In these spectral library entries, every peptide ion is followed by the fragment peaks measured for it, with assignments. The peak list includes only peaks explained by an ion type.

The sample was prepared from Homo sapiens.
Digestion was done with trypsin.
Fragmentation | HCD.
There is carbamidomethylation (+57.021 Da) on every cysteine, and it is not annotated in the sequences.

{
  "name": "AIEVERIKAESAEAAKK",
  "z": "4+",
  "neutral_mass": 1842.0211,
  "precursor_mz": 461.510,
  "peak_list": [[102.055,16,"imm E"],[129.103,100,"y1-18"],[130.087,20,"y1-17"],[147.113,20,"y1"],[157.134,60,"a2"],[185.129,13,"b2"],[272.124,3,"AEA internal"],[275.207,7,"y2"],[346.245,4,"y3"],[359.155,4,"AESA internal"],[417.281,6,"y4"],[546.325,4,"y5"],[553.637,4,"y15^3"],[617.367,5,"y6"],[704.392,7,"y7"]]
}
ID confidence: probable

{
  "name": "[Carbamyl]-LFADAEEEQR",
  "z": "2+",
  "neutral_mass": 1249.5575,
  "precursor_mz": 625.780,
  "peak_list": [[120.081,82,"imm F"],[129.102,53,"a1"],[157.098,42,"b1"],[175.119,14,"y1"],[303.174,19,"y2"],[304.165,44,"b2"],[334.140,13,"FAD internal"],[432.226,9,"y3"],[561.262,15,"b5"],[690.303,33,"b6"],[761.339,60,"y6"],[876.371,86,"y7"],[947.408,100,"y8"],[1094.476,43,"y9"]]
}
ID confidence: probable

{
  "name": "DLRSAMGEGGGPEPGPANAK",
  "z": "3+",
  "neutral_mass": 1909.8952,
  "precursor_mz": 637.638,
  "peak_list": [[127.087,4,"GP-28 internal"],[147.112,3,"y1"],[155.081,10,"GP internal"],[187.071,4,"GE internal"],[199.107,10,"PE-28 internal"],[218.149,4,"y2"],[227.102,26,"PE internal"],[284.123,8,"GPE internal"],[327.681,26,"y7^2"],[332.192,4,"y3"],[431.724,5,"y9-18^2"],[437.216,4,"PGPAN internal"],[440.729,9,"y9^2"],[469.244,3,"y10^2"],[500.282,10,"y5"],[508.255,4,"PGPANA internal"],[526.262,5,"y12^2"],[543.287,5,"b5"],[557.303,11,"y6"],[654.356,100,"y7"],[674.328,12,"b6"],[731.352,8,"b7"],[765.388,7,"y8-18"],[783.397,4,"y8"],[860.392,16,"b8"],[880.450,11,"y9"],[917.417,8,"b9"],[946.434,4,"a10"],[974.434,13,"b10"],[1003.463,8,"a11"],[1013.444,5,"b11-18"],[1031.456,41,"b11"],[1257.552,9,"b13"]]
}
ID confidence: secure

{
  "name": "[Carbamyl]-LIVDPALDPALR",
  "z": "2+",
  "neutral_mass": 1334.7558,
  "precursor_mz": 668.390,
  "peak_list": [[129.102,16,"a1"],[157.097,35,"b1"],[175.119,5,"y1"],[242.186,4,"a2"],[270.181,45,"b2"],[328.186,16,"IVD internal"],[426.748,17,"y8^2"],[456.292,69,"y4"],[684.408,5,"y6"],[755.436,5,"y7"],[852.493,100,"y8"],[967.521,34,"y9"],[1066.583,24,"y10"]]
}
ID confidence: secure

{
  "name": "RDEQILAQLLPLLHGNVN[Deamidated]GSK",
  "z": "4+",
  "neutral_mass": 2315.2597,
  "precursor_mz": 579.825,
  "peak_list": [[200.103,24,"AQ internal"],[211.144,14,"LP internal"],[291.165,17,"y3"],[313.187,25,"LAQ internal"],[321.664,14,"b5^2"],[378.206,18,"b6^2"],[406.193,13,"y4"],[413.723,7,"b7^2"],[529.236,51,"b4"],[568.806,96,"y11^2"],[614.324,19,"a5"],[625.352,31,"y12^2"],[642.319,100,"b5"],[676.326,15,"y7"],[681.892,15,"y13^2"],[682.390,16,"y19^3"],[736.910,7,"y14-18^2"],[737.404,20,"b6-18"],[755.403,41,"b6"],[781.433,16,"y15^2"],[826.441,14,"b7"],[954.502,19,"b8"],[1136.601,45,"y11"]]
}
ID confidence: secure